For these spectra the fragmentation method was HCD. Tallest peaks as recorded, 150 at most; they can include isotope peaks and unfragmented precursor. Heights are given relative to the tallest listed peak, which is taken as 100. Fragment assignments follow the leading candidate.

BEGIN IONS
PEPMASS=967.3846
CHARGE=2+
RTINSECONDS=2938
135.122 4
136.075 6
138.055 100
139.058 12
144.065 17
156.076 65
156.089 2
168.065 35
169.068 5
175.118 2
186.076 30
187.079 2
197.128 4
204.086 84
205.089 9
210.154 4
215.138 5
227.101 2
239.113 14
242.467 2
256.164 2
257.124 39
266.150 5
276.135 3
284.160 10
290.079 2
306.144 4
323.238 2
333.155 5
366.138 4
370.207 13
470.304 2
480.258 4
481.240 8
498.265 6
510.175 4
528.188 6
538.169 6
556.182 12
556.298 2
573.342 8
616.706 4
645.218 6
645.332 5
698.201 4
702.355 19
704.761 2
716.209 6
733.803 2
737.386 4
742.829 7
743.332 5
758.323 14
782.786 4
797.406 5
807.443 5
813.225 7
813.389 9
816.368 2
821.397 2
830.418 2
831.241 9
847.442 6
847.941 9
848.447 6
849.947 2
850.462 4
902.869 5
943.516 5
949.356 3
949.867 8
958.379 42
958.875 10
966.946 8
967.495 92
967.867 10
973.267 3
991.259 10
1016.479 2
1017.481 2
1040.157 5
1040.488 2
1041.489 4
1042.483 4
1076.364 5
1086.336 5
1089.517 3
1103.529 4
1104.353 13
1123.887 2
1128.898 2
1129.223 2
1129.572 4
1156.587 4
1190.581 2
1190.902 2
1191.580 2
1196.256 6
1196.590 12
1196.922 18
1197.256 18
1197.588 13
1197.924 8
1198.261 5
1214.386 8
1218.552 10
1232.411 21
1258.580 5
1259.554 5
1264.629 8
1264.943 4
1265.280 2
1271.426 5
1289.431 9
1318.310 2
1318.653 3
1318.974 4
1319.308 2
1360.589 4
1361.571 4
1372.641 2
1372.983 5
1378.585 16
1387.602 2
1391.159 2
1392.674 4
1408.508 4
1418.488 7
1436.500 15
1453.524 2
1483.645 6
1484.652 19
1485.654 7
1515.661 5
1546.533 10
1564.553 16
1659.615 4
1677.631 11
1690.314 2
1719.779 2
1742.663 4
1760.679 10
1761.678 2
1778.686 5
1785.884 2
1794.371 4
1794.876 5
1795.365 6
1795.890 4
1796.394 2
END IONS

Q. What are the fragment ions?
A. y1 +H = 156.08, y2 +T = 257.12, y3 +L = 370.21, y4 +Q = 498.27, y5 +F = 645.33, y6 +G = 702.36, y7 +Q = 830.42, y9 +C(+57.02)L = 1103.53, y10 +D = 1218.55, y11 +C(+57.02) = 1378.59, y12^2+ +H = 758.32, y14^2+ +C(+57.02)E = 902.87, b2 +EC(+57.02) = 290.08, b4 +EH = 556.18, b5 +C(+57.02) = 716.21, b6 +D = 831.24, b7 +C(+57.02) = 991.26, b8 +L = 1104.35, b9 +Q = 1232.41, b9^2+ = 616.71, b10 +G = 1289.43, b10^2+ = 645.22, b11 +F = 1436.50, b12 +Q = 1564.55, b12^2+ = 782.79, b13 +L = 1677.63, b14 +T = 1778.69, y2-H2O = 239.11, y4-H2O = 480.26, y4-NH3 = 481.24, y7-NH3 = 813.39, y11-H2O = 1360.59, y11-NH3 = 1361.57, b4-H2O = 538.17, b5-H2O = 698.20, b6-H2O = 813.23, b7-H2O = 973.27, b8-H2O = 1086.34, b9-H2O = 1214.39, b10-H2O = 1271.43, b11-H2O = 1418.49, b12-H2O = 1546.53, b13-H2O = 1659.62, b14-H2O = 1760.68, a4 = 528.19, a8 = 1076.36, a11 = 1408.51, precursor-H2O^2+ = 958.38, internal LT-H2O = 197.13, internal LT = 215.14, internal FQ = 276.14, internal QGF = 333.16, precursor-H2O^2+ 13C = 958.88, b14-H2O 13C = 1761.68

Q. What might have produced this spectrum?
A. EC(+57.02)EHC(+57.02)DC(+57.02)LQGFQLTH (almost certain, 99%)

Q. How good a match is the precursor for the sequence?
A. That is an error of -0.3 ppm, since the calculated m/z is 967.3849.